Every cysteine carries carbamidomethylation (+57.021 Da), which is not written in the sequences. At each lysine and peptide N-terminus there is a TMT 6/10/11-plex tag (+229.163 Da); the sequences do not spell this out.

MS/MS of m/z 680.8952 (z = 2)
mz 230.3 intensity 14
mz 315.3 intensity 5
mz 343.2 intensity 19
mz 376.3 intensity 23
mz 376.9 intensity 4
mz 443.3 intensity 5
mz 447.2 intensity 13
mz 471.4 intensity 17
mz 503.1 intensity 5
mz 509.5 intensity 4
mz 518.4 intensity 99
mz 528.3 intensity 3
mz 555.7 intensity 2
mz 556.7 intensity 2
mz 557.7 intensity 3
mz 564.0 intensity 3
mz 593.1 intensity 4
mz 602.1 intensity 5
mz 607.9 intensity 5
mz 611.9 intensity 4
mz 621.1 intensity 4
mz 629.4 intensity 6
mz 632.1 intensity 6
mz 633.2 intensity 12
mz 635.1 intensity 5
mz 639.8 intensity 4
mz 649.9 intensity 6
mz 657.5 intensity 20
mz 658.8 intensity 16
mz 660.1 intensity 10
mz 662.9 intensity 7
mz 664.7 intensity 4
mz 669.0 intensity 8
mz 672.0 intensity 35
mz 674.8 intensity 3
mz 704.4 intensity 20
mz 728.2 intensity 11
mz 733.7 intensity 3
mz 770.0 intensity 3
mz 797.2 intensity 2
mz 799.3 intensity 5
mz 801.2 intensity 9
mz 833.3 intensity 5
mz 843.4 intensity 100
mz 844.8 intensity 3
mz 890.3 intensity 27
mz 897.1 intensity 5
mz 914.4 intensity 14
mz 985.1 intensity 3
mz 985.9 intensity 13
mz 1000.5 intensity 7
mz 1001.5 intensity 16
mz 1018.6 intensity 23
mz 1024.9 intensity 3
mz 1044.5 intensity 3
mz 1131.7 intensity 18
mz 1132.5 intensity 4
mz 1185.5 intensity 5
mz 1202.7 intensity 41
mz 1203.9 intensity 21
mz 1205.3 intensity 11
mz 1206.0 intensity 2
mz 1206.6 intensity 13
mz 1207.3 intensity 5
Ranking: {"LQGEADAAK": "secure, 99%"}
Elemental formula: C53[13C]8H103N13[15N]2O19 | Error: -0.4 ppm | Intensity explained: 61% | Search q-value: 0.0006 | Organism: Homo sapiens
Assignments: 315.3 a1, 343.2 b1, 376.3 y1, 443.3 a2, 447.2 y2, 471.4 b2, 518.4 y3, 528.3 b3, 629.4 a4, 633.2 y4, 657.5 b4, 672.0 precursor-H2O++, 704.4 y5, 728.2 b5, 843.4 b6, 890.3 y7, 914.4 b7, 1000.5 y8-H2O, 1001.5 y8-NH3, 1018.6 y8

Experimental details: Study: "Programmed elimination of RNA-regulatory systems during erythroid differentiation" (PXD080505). Species listed for the study: Homo sapiens and Mus musculus. The study asks how the CTLH (GID) ubiquitin ligase complex, directed by YPEL5, eliminates RNA-regulatory proteins during late erythropoiesis. These runs are the 12 basic reversed-phase fractions of one TMT-multiplexed proteomics experiment on sorted blood reticulocytes, apparently comparing mice deficient in UBE2H or MAEA (CTLH pathway components) with controls. Conditions of this sample: material: sorted blood reticulocytes; method: TMT multiplexed, SPS-MS3 with FAIMS; fraction: BPRP fraction 12. Proteolysis: trypsin. Fragmented using CID. The fragment scans are low resolution (about ±0.5 m/z).